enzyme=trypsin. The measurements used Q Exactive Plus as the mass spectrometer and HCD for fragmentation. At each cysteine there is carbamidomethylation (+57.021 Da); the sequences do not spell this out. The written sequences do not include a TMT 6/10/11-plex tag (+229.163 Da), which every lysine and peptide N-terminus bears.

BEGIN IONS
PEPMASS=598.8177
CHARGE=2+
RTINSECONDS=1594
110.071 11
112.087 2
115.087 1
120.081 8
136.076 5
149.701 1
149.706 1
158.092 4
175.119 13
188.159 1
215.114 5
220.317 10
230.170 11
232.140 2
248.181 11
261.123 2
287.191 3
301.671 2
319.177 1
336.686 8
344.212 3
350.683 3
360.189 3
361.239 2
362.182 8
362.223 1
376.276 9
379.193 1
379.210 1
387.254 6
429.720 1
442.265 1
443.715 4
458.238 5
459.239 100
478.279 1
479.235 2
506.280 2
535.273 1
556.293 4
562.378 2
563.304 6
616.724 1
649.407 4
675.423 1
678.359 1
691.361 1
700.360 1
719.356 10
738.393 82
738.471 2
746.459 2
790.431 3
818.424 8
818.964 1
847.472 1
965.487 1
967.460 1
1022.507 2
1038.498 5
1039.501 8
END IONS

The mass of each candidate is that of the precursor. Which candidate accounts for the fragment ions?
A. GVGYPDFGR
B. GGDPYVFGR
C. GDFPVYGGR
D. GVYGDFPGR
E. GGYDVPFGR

Which one? B, GGDPYVFGR. Looking at matched b and y ions, we get 7 for A, 13 for B, 5 for C, 5 for D and 8 for E.

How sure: 99%
Matched peaks: 112.087 -> imm. R-NH3, 120.081 -> imm. F, 136.076 -> imm. Y, 158.092 -> y1-NH3, 175.119 -> y1, 215.114 -> y2-NH3, 230.170 -> intact tag, 232.140 -> y2, 261.123 -> int. PY, 287.191 -> b1, 344.212 -> b2, 360.189 -> int. PYV, 362.182 -> y3-NH3, 379.210 -> y3, 459.239 -> b3, 478.279 -> y4, 556.293 -> b4, 691.361 -> a5, 719.356 -> b5, 738.393 -> y6, 790.431 -> a6, 818.424 -> b6, 965.487 -> b7, 1022.507 -> b8